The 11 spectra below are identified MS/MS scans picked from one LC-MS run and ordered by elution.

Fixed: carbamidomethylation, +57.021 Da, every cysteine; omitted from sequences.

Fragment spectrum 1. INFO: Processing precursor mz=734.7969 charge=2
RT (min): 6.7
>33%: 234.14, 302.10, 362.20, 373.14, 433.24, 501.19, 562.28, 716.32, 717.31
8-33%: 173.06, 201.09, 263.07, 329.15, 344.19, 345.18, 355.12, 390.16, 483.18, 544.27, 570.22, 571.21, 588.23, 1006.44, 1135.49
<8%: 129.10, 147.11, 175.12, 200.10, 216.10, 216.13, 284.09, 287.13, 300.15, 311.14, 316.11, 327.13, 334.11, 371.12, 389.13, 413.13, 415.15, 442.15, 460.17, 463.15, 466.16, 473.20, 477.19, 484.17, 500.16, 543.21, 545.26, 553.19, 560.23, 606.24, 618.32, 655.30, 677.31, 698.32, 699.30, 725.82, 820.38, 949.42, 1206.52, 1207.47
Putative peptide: M(+15.99)DAEGESDLENSR (probable)
Elemental formula: C55H89N17O28S | Monoisotopic mass: 1467.5784 Da
Peak annotations: 716.32 = y6-NH3 | 1006.44 = y9 | 263.07 = b2 | 1135.49 = y10 | 334.11 = b3 | 820.38 = y7 | 1206.52 = y11 | 463.15 = b4 | 949.42 = y8 | 175.12 = y1 | 618.32 = y5

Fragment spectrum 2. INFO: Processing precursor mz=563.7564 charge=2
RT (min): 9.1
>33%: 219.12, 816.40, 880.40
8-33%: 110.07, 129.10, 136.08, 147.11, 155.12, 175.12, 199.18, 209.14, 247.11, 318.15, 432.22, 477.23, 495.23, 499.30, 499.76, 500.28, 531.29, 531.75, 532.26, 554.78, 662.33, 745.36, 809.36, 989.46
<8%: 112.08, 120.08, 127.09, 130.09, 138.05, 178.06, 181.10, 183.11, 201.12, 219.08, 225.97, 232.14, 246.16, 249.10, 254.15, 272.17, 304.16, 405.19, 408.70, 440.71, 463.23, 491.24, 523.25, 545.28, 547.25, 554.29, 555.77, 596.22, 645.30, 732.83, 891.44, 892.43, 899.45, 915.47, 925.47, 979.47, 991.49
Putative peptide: M(+15.99)VAM(+15.99)MVQER (secure)
Elemental formula: C44H79N13O15S3 | Monoisotopic mass: 1125.4981 Da
Peak annotations: 219.12 = a2 | 880.40 = y7 | 816.40 = y7-CH4SO | 662.33 = y5 | 809.36 = y6 | 247.11 = b2 | 745.36 = y6-CH4SO | 175.12 = y1 | 318.15 = b3 | 531.29 = y4 | 432.22 = y3 | 531.75 = precursor-CH4SO++ | 979.47 = y8 | 183.11 = b2-CH4SO | 405.19 = y6++ | 304.16 = y2 | 254.15 = b3-CH4SO | 408.70 = y7-CH4SO++ | 219.08 = internal-AM(+15.99) | 596.22 = b5 | 440.71 = y7++ | 645.30 = y5-NH3 | 915.47 = y8-CH4SO

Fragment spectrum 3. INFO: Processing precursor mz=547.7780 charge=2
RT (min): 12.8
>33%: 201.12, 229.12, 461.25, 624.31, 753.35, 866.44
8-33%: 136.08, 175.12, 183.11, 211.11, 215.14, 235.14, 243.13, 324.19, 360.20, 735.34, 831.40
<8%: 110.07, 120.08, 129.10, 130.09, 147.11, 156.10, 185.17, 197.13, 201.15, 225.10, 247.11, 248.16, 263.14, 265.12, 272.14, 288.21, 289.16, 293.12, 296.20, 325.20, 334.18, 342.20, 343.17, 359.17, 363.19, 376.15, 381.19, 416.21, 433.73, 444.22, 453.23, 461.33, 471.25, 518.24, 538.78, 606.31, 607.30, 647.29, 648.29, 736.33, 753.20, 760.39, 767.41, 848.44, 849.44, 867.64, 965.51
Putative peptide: EVIEYTANR (secure)
Elemental formula: C47H75N13O17 | Monoisotopic mass: 1093.5404 Da
Peak annotations: 753.35 = y6 | 624.31 = y5 | 866.44 = y7 | 201.12 = a2 | 229.12 = b2 | 461.25 = y4 | 243.13 = internal-IE | 136.08 = Imm-Y | 215.14 = internal-IE-CO | 324.19 = b3-H2O | 360.20 = y3 | 735.34 = y6-H2O | 211.11 = b2-H2O | 175.12 = y1 | 289.16 = y2 | 342.20 = b3 | 453.23 = b4-H2O | 272.14 = y2-NH3 | 444.22 = y4-NH3 | 471.25 = b4 | 538.78 = precursor-H2O++ | 343.17 = y3-NH3 | 965.51 = y8

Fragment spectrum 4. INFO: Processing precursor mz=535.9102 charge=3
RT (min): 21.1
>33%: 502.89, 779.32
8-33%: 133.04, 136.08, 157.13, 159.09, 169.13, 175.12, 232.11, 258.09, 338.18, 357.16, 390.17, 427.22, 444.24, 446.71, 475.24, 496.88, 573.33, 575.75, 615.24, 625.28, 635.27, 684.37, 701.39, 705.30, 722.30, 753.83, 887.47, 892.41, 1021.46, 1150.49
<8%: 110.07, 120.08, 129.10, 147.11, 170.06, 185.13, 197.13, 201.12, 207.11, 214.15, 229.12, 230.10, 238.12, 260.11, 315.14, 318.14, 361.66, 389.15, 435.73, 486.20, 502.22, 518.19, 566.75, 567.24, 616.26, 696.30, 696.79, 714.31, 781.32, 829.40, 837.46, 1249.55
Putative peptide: VPCVEELGSCHYR (secure)
Elemental formula: C67H104N20O22S2 | Monoisotopic mass: 1604.7075 Da
Peak annotations: 502.89 = y12+++ | 779.32 = y6 | 705.30 = y11++ | 753.83 = y12++ | 258.09 = internal-PC | 625.28 = y10++ | 1150.49 = y9 | 232.11 = internal-CV-CO | 892.41 = y7 | 615.24 = internal-PCVEE | 475.24 = y3 | 722.30 = y5 | 390.17 = y6++ | 357.16 = b3 | 1021.46 = y8 | 635.27 = y4 | 169.13 = a2 | 338.18 = y2 | 136.08 = Imm-Y | 446.71 = y7++ | 575.75 = y9++ | 133.04 = Imm-C(cam) | 175.12 = y1 | 230.10 = internal-PC-CO | 110.07 = Imm-H | 197.13 = b2 | 260.11 = internal-CV | 566.75 = y9-H2O++ | 714.31 = b6 | 389.15 = internal-CVE | 696.30 = b6-H2O | 486.20 = internal-PCVE | 201.12 = internal-VE-CO | 567.24 = y9-NH3++ | 1249.55 = y10 | 696.79 = y11-NH3++ | 361.66 = y5++ | 229.12 = internal-VE | 238.12 = y3++ | 502.22 = y8-H2O++ | 518.19 = internal-CVEE | 318.14 = y4++

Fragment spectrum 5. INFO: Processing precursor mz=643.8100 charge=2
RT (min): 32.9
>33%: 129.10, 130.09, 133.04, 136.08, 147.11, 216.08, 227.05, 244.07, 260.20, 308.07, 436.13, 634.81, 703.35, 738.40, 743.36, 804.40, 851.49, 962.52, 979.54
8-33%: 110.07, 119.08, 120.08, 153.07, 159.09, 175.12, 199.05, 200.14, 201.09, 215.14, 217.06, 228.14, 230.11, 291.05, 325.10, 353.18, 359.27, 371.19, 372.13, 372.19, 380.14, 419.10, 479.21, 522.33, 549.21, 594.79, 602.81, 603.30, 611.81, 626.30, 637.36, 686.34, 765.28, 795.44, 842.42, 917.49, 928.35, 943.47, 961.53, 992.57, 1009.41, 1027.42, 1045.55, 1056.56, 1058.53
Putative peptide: CM(+15.99)QLTDYVIK (secure)
Elemental formula: C55H91N13O18S2 | Monoisotopic mass: 1285.6046 Da
Peak annotations: 738.40 = y6 | 979.54 = y8 | 147.11 = y1 | 308.07 = b2 | 851.49 = y7 | 260.20 = y2 | 129.10 = y1-H2O | 962.52 = y8-NH3 | 634.81 = precursor-H2O++ | 436.13 = b3 | 130.09 = y1-NH3 | 136.08 = Imm-Y | 133.04 = a1 | 244.07 = b2-CH4SO | 522.33 = y4 | 637.36 = y5 | 765.28 = b6 | 928.35 = b7 | 549.21 = b4 | 359.27 = y3 | 215.14 = internal-LT | 1009.41 = b8-H2O | 611.81 = precursor-CH4SO++ | 419.10 = b3-NH3 | 479.21 = internal-TDYV | 961.53 = y8-H2O | 1027.42 = b8 | 380.14 = internal-TDY

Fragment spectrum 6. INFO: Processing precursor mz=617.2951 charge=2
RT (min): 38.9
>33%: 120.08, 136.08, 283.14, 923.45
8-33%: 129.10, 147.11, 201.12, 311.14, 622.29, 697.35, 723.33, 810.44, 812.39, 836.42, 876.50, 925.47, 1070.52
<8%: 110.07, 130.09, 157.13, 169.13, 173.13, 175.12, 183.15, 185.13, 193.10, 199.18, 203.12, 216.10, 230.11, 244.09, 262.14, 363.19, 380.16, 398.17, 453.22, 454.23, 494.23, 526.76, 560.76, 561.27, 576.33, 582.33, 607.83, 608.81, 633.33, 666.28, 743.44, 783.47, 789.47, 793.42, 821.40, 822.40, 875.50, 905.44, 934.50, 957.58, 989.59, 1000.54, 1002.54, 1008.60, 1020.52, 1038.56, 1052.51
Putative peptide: YFSLTQMTDK (secure)
Elemental formula: C55H84N12O18S | Monoisotopic mass: 1232.5747 Da
Peak annotations: 923.45 = y8 | 136.08 = Imm-Y | 283.14 = a2 | 120.08 = Imm-F | 723.33 = y6 | 311.14 = b2 | 1070.52 = y9 | 129.10 = y1-H2O | 836.42 = y7 | 147.11 = y1 | 201.12 = internal-SL | 622.29 = y5 | 494.23 = y4 | 363.19 = y3 | 380.16 = b3-H2O | 905.44 = y8-H2O | 398.17 = b3 | 173.13 = internal-SL-CO | 453.22 = y8-H2O++ | 130.09 = y1-NH3 | 230.11 = internal-TQ | 262.14 = y2 | 1052.51 = y9-H2O | 526.76 = y9-H2O++

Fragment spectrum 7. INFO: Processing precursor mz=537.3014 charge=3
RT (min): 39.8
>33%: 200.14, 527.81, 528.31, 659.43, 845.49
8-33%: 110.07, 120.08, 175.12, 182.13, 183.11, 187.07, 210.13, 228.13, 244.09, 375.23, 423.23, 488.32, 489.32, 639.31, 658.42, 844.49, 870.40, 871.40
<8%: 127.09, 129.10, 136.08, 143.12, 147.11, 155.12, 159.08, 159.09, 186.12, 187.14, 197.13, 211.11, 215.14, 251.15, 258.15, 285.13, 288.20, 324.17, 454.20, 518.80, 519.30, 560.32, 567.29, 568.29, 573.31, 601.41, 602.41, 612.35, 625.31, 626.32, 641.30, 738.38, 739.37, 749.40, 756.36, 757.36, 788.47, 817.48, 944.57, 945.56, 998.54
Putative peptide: LTLHFPNNIHYIK (probable)
Elemental formula: C77H116N20O18 | Monoisotopic mass: 1608.8776 Da
Peak annotations: 110.07 = Imm-H | 120.08 = Imm-F | 147.11 = y1 | 187.14 = a2 | 560.32 = y4 | 129.10 = y1-H2O | 998.54 = y8 | 136.08 = Imm-Y | 197.13 = b2-H2O | 215.14 = b2 | 612.35 = b5 | 573.31 = y9++
Probably co-isolated: QVGEGLLSIR/2 at m/z 536.31, with 175.12 = y1 | 228.13 = b2 | 288.20 = y2 | 375.23 = y3 | 488.32 = y4 | 601.41 = y5 | 658.42 = y6 | 844.49 = y8

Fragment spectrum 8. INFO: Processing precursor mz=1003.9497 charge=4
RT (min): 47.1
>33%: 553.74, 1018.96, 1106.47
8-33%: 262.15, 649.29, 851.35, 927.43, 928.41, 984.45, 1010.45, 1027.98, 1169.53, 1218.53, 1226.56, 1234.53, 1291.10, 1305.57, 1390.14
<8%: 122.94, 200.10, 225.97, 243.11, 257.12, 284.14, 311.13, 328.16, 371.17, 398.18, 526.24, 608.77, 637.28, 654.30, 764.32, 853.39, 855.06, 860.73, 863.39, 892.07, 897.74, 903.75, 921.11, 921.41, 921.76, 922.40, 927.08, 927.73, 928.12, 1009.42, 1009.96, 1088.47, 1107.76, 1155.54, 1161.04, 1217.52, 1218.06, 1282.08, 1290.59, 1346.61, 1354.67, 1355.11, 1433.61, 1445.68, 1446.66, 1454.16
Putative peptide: ESVSLEHFDTLNHTDELSPWNQQAQPSASDQGSDSR (probable)
Elemental formula: C167H250N50O66 | Monoisotopic mass: 4011.7743 Da
Peak annotations: 1106.47 = y11 | 553.74 = y11++ | 1018.96 = b18-H2O++ | 1027.98 = b18++ | 1291.10 = b22++ isotope | 1305.57 = y13 | 1226.56 = b21++ | 262.15 = y2 | 1234.53 = y12 | 1169.53 = b20++ | 851.35 = y8 | 1390.14 = b24++ | 984.45 = b17++ | 649.29 = y6 | 1218.53 = y12-NH3 isotope | 860.73 = b22+++ | 927.08 = b24+++ | 922.40 = y9 | 608.77 = y12-H2O++ | 1009.42 = y10 | 1217.52 = y12-NH3 | 328.16 = internal-QQA | 1290.59 = b22++ | 863.39 = b15++ | 398.18 = internal-PWN | 764.32 = y7 | 526.24 = internal-PWNQ | 1454.16 = b25++ | 1433.61 = y14 | 371.17 = internal-NQQ | 243.11 = internal-NQ | 257.12 = internal-QQ | 1282.08 = b22-NH3++ | 284.14 = internal-PW | 1088.47 = y11-H2O | 654.30 = internal-PWNQQ | 1161.04 = b20-NH3++ | 200.10 = internal-QA | 1218.06 = b21-NH3++

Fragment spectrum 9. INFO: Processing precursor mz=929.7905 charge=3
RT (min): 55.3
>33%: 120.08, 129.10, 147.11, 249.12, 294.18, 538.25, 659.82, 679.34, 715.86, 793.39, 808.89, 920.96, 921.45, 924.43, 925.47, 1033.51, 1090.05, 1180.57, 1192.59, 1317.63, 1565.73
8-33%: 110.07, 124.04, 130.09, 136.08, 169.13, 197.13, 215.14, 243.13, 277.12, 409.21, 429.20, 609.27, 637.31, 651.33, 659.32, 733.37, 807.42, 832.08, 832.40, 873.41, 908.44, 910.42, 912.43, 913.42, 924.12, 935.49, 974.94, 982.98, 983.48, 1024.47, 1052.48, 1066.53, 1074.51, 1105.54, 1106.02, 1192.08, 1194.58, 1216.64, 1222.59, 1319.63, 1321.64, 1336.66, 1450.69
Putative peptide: FEQGFITDPVVMSPHHTVGDVFEAK (probable)
Elemental formula: C127H187N31O38S | Monoisotopic mass: 2786.3374 Da
Peak annotations: 925.47 = y17++ | 120.08 = Imm-F | 1033.51 = y19++ | 147.11 = y1 | 1090.05 = y20++ | 129.10 = y1-H2O | 1192.59 = y22++ isotope | 249.12 = a2 | 1222.59 = y11-NH3 | 277.12 = b2 | 983.48 = y18++ isotope | 110.07 = Imm-H | 1192.08 = y22++ | 982.98 = y18++ | 130.09 = y1-NH3 | 1336.66 = y12 | 609.27 = b5 | 924.12 = precursor-NH3+++ | 1319.63 = y12-NH3
Probably co-isolated: LEADLHNMQGLVEDFK/2 at m/z 929.95, with 243.13 = b2 | 294.18 = y2 | 409.21 = y3 | 429.20 = b4 | 538.25 = y4 | 679.34 = b6 | 793.39 = b7 | 807.42 = y7 | 935.49 = y8 | 1052.48 = b9 | 1066.53 = y9 | 1180.57 = y10 | 1317.63 = y11 | 1450.69 = b13 | 1565.73 = b14

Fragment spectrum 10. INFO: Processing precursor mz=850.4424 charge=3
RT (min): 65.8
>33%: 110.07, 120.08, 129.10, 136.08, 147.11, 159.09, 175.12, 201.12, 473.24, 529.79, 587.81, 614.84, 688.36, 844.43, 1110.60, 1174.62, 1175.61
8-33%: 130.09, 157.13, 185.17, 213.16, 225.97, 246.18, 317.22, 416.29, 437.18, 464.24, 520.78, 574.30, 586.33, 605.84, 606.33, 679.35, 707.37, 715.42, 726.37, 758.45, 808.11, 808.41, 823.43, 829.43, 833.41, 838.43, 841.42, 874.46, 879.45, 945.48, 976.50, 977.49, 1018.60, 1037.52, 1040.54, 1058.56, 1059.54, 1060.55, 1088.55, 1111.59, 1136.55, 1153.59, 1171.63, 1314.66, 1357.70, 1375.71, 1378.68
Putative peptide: EVHDLLHTLLGM(+15.99)PTNM(+15.99)LGEVAVK (secure)
Elemental formula: C111H185N29O35S2 | Monoisotopic mass: 2548.3029 Da | Protein: Ubiquinone biosynthesis protein COQ4 homolog, mitochondrial (COQ4, A0A8D2ZQK2) | Protein positions: 188-210 | Species: Scophthalmus maximus
Peak annotations: 587.81 = y11++ | 1174.62 = y11 | 129.10 = y1-H2O | 147.11 = y1 | 614.84 = b11++ | 110.07 = Imm-H | 688.36 = b12++ | 473.24 = b8++ | 844.43 = b7 | 529.79 = b9++ | 201.12 = a2 | 464.24 = b8-H2O++ | 1171.63 = b10 | 976.50 = y9 | 1378.68 = y13 | 1375.71 = b12 | 586.33 = b10++ | 679.35 = b12-H2O++ | 605.84 = b11-H2O++ | 520.78 = b9-H2O++ | 1357.70 = b12-H2O | 1060.55 = y10-NH3 | 1040.54 = b9-H2O | 1058.56 = b9 | 945.48 = b8 | 246.18 = y2 | 1059.54 = y10-H2O | 416.29 = y4 | 707.37 = b6 | 317.22 = y3 | 130.09 = y1-NH3

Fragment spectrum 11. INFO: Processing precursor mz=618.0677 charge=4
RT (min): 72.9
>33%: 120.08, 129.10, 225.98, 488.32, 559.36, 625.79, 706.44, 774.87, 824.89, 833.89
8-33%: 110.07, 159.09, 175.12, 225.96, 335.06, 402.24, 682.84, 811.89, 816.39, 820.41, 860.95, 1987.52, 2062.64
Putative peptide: WCVRPEWVHLDSTPFASLLR (probable)
Elemental formula: C114H169N31O29S | Monoisotopic mass: 2468.2423 Da
Peak annotations: 559.36 = y5 | 488.32 = y4 | 824.89 = b13-H2O++ | 833.89 = b13++ | 774.87 = b12-NH3++ | 706.44 = y6 | 120.08 = Imm-F | 625.79 = b9++ | 110.07 = Imm-H | 402.24 = y7++ | 159.09 = Imm-W | 175.12 = y1

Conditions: Taxon: Scophthalmus maximus. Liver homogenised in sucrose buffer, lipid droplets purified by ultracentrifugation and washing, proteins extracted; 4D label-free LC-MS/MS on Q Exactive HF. Experimental condition: material: liver lipid droplets; time: 48 hours post-injection; treatment: PBS injection (control). The sample was digested using trypsin. Instrument: Q Exactive HF, HCD.